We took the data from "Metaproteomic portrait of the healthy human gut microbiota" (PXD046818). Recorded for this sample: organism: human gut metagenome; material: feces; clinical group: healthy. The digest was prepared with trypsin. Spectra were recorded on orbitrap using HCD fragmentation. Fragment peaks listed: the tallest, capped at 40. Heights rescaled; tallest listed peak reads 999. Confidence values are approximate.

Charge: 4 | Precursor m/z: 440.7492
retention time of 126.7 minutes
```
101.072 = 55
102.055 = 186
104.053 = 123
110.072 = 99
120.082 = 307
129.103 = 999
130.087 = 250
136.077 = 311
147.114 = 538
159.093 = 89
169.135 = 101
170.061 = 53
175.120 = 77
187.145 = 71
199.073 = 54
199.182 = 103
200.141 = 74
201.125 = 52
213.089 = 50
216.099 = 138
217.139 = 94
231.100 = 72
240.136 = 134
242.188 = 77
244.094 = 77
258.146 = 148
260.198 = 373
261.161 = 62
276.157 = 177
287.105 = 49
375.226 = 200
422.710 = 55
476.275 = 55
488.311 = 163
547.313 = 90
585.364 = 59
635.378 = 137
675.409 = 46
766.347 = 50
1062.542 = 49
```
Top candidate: LLKETLEEEKATDIK (0.99)
Modified residues: none
Formula: C77H134N18O28
Calculated monoisotopic mass: 1758.9615 Da
Neutral mass: 1758.968 Da
Peak labels: 102.06 imm. E; 129.10 y1-H2O; 130.09 y1-NH3; 147.11 y1; 169.14 b3-H2O 2+; 199.18 a2; 242.19 y2-H2O; 260.20 y2; 375.23 y3; 476.28 y4; 547.31 y5; 585.36 b5; 675.41 y6; 1062.54 y9